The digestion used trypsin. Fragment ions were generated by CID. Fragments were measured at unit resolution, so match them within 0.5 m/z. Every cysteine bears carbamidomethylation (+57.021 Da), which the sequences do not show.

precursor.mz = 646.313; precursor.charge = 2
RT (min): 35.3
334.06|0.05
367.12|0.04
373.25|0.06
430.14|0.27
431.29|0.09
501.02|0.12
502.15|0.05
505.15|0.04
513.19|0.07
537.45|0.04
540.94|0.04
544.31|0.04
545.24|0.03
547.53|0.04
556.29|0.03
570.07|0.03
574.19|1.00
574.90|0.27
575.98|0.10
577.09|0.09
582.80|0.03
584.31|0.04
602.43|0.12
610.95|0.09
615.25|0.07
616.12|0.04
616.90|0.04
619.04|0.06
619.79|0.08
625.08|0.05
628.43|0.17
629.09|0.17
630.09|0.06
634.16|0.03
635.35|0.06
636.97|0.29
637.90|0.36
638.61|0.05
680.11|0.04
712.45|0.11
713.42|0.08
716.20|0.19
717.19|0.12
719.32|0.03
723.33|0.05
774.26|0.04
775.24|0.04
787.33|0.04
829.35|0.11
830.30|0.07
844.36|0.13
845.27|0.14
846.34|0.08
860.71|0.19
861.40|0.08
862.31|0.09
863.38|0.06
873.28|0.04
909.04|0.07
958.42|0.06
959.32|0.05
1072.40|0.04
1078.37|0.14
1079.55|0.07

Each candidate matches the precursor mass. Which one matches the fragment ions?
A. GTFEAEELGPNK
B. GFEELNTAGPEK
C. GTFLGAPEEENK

B - GFEELNTAGPEK.

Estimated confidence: very strong, 99%
Identified fragments: 636.97 -> prec-H2O++; 430.14 -> y4; 716.20 -> y7; 845.27 -> b8-NH3; 844.36 -> b8-H2O; 602.43 -> y6; 501.02 -> y5; 829.35 -> y8; 862.31 -> b8; 431.29 -> y4 isotope; 846.34 -> b8-NH3 isotope; 830.30 -> y8 isotope; 373.25 -> y3; 863.38 -> b8 isotope; 958.42 -> y9; 502.15 -> y5 isotope; 334.06 -> b3; 774.26 -> b7-NH3; 584.31 -> y6-H2O